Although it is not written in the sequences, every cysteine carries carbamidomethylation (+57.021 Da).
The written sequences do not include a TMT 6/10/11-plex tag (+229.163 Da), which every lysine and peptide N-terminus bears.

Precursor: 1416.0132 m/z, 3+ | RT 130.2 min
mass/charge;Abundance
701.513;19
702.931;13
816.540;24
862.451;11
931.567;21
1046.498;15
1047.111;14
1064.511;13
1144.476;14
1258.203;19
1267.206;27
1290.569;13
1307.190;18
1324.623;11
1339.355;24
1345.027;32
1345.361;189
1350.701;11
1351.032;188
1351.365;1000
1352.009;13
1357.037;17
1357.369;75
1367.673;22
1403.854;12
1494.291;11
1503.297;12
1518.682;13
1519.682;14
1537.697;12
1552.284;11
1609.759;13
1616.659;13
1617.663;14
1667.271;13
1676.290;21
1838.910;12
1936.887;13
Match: LNEFES[+79.9663]DEDIDELSES[+79.9663]KEDKDDDVLIK (about even); else LNEFES[+79.9663]DEDIDELS[+79.9663]ESKEDKDDDVLIK (about even)
Protein match: Replication factor C subunit 1 (PF3D7_0219600, O96271)
Location: 854-880
Neutral mass: 4245.018 Da
What each peak is (first sequence): 701.513 = y4, 816.540 = y5, 931.567 = y6, 1403.854 = y8, 862.451 = b5, 1144.476 = b7, 1616.659 = b11, 1307.190 = y16-NH3^2, 1046.498 = b7-H3PO4, 1290.569 = b9-H3PO4, 1518.682 = b11-H3PO4, 1519.682 = b11-H3PO4 M+1, 1617.663 = b11 M+1

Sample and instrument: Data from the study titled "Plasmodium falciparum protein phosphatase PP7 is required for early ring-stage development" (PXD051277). Sample species: Plasmodium falciparum 3D7. Sample details: strain: 3D7 DiCre PP7-HA:loxP; material: schizonts (saponin-lysed parasite pellet); medium: RPMI 1640 with Albumax II in human erythrocytes; extract: SMOAC phosphopeptide enrichment, basic reversed-phase fractionation; tmt channels: vehicle (DMSO) vs rapamycin-induced PP7 disruption, 5 each; fraction: fraction 4. Proteolytic enzyme: trypsin. The mass spectrometer used was Orbitrap Eclipse, with CID as the fragmentation method.